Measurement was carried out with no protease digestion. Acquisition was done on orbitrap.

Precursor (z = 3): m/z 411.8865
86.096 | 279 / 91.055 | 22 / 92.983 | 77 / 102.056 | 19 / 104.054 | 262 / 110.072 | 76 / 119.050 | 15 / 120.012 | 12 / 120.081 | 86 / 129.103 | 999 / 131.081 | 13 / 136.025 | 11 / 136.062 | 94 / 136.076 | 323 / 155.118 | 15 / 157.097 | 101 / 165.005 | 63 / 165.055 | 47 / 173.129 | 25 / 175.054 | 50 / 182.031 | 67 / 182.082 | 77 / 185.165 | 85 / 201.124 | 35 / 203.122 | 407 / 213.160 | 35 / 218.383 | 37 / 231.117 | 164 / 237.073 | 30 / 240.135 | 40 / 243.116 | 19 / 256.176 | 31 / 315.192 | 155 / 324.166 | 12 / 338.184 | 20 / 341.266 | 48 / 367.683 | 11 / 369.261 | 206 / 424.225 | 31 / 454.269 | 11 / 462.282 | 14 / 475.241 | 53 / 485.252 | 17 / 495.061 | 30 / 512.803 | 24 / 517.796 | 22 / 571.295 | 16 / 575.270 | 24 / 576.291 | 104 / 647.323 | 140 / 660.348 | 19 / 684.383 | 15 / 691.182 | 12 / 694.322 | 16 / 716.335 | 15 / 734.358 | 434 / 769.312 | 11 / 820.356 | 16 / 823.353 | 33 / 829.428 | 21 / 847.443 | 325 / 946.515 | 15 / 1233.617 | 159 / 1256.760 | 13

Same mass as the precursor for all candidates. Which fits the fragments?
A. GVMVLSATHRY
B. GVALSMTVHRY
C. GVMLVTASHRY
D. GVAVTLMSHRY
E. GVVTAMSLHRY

The answer is A. The b and y ions that match come to 12 for A, 5 for B, 7 for C, 4 for D and 4 for E.

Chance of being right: 99%
Annotation:
imm(L/I) 86.096
imm(M) 104.054
imm(H) 110.072
a2 129.103
imm(Y) 136.076
b2 157.097
internal LS-CO 173.129
y1 182.082
internal VL-CO 185.165
internal LS 201.124
internal VM-CO 203.122
internal VL 213.160
internal VM 231.117
y5 2+ 324.166
y2 338.184
y6 2+ 367.683
y7 2+ 424.225
y3 475.241
y4 576.291
y5 647.323
y6 734.358
y7-H2O 829.428
y7 847.443
y8 946.515